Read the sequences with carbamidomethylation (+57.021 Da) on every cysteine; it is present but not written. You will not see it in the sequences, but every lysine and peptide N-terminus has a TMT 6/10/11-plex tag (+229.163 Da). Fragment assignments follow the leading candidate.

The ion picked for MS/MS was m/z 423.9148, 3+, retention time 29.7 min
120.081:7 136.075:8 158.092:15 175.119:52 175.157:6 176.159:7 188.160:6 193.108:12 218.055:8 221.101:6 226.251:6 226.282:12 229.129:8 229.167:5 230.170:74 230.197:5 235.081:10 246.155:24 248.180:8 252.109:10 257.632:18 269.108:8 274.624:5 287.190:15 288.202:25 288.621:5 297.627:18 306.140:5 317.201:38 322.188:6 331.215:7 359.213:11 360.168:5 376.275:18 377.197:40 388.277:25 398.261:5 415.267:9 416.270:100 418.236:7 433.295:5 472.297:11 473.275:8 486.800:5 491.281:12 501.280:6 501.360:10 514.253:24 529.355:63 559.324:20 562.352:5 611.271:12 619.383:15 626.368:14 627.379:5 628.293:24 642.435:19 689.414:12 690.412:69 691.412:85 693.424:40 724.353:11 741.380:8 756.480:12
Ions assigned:
175.12: y1 +R
246.16: y2 +A
377.20: y3 +M
514.25: y4 +H
257.63: y4 2+
628.29: y5 +N
741.38: y6 +L
317.20: b1 +S
416.27: b2 +V
529.36: b3 +I
642.44: b4 +L
756.48: b5 +N
158.09: y1-NH3
229.13: y2-NH3
360.17: y3-NH3
611.27: y5-NH3
306.14: y5-NH3 2+
724.35: y6-NH3
398.26: b2-H2O
388.28: a2
501.36: a3
418.24: precursor-NH3 3+
252.11: NH internal
269.11: HM internal
230.17: whole tag
Interpretation: SVILNHMAR
Reliability: 99%
PTMs: only the fixed ones
Formula: C52[13C]4H97N16[15N]O14S
Monoisotopic mass: 1268.7226 Da
Share of listed intensity explained: 54%
Bonds covered: 8 of 8
Source protein: Zinc finger protein 277 (ZNF277, Q9NRM2)
Protein positions: 187-195
Taxon: Homo sapiens
Order not shown by the fragments: none

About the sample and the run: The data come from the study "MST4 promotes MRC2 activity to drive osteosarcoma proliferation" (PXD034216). The sample comes from Homo sapiens. Sample conditions: strain: SaOS-2; material: osteosarcoma cells; tmt mix: MST4 overexpression and empty vector control, three replicates each. Enzymatic digestion was performed using trypsin. Fragmentation was carried out by HCD, with Orbitrap Fusion as the instrument.